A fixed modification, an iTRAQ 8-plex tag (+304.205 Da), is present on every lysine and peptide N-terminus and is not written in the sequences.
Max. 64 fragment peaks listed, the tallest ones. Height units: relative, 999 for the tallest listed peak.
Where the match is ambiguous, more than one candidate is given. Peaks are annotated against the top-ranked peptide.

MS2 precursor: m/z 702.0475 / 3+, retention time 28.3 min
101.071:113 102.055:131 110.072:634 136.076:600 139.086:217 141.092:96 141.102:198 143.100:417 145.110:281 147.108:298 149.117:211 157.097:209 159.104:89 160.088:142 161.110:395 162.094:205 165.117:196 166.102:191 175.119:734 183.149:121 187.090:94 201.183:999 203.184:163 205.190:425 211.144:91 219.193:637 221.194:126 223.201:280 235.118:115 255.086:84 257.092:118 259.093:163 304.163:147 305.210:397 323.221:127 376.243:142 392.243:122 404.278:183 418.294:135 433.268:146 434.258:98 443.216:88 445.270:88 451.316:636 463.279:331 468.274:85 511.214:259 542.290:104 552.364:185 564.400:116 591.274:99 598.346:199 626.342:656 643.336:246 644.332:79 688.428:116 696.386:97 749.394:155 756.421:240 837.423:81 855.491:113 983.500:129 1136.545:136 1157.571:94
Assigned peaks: 175.119 [y1], 626.342 [b3], 110.072 [imm(H)], 136.076 [imm(Y)], 305.210 [whole tag], 463.279 [b2], 511.214 [internal PPGSGD], 643.336 [y5], 756.421 [y6], 598.346 [a3], 1136.545 [b9], 392.243 [b1], 855.491 [y7], 542.290 [y4], 445.270 [b2-H2O], 443.216 [y3]
Match: SAYPPGSGDLVLTVMHR (0.90)
Chemical formula: C86[13C]7H150N25[15N]O27S
Theoretical neutral mass: 2103.1090 Da
Precursor error: +5.6 ppm
Cleavages seen: 10 of 16
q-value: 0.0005
From protein: RAB11 family interacting protein 5b (class I) (A0A3Q1GVI5)
Residues: 82-98
Organism: Acanthochromis polyacanthus
Precursor neutral mass: 2103.121 Da
Residues the ladder does not order: P4-D9, M15-H16

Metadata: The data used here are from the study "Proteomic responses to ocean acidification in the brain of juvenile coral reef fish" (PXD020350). Origin (species): Acanthochromis polyacanthus. The sample: material: whole brain; time: juvenile, 5 weeks old; extract: protein, tryptic peptides, SCX fractionated; mixed channels: control and elevated CO2 (short-term, long-term, inter-generational) for sensitive and tolerant parental phenotypes. The sample was digested using trypsin. Instrument for these spectra: Q Exactive HF.